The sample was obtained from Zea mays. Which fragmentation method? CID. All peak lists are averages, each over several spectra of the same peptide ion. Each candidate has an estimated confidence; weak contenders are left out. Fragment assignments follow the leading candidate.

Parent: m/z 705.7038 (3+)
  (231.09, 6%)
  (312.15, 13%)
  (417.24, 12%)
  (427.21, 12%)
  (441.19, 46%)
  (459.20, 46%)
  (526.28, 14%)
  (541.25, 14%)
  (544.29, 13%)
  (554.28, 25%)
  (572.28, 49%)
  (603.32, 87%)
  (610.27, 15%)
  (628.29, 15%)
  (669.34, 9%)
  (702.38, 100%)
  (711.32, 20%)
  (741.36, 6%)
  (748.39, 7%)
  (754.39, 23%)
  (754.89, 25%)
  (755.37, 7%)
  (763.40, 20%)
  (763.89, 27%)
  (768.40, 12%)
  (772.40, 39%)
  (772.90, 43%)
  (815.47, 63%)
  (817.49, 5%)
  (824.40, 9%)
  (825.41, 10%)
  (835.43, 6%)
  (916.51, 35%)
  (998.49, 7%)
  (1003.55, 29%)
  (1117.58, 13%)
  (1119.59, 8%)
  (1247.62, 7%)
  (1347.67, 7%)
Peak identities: 417.24 is y3; 603.32 is y4; 702.38 is y5; 815.47 is y6; 916.51 is y7; 1003.55 is y8; 1117.58 is y9; 1347.67 is y11; 772.40 is y13²⁺; 231.09 is b2; 459.20 is b4; 572.28 is b5; 669.34 is b6; 768.40 is b7; 998.49 is b9; 763.40 is y13-H2O²⁺; 763.89 is y13-NH3²⁺; 312.15 is b3-H2O; 441.19 is b4-H2O; 554.28 is b5-H2O; 544.29 is a5; 427.21 is PVTE internal; 541.25 is PVTEN internal; 628.29 is PVTENS internal; 772.90 is y13²⁺ 13C
Proposed sequence: ETVEIPVTENSTIVWELR, 0.99
PTMs: none; Monoisotopic mass: 2114.0895 Da; Matched intensity: 82%; Cleavages seen: 12 of 17